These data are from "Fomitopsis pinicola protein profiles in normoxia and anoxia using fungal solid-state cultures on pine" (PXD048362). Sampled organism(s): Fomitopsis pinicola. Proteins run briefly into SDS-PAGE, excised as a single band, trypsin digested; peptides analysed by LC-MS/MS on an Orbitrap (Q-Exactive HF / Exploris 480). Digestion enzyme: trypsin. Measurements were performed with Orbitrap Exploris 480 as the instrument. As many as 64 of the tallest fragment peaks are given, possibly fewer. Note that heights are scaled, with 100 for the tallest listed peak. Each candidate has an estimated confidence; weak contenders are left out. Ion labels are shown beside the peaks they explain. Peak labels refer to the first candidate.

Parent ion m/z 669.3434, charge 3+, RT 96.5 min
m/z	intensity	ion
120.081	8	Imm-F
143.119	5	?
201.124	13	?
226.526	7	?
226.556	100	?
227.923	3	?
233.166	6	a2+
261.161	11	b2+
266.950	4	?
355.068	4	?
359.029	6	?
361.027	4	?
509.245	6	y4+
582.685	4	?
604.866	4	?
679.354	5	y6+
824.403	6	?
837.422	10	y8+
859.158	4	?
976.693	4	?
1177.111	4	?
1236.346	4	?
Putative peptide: LFVPPNMADAISAAVYNGR [about even, 60%]
Observed mass: 2005.008 Da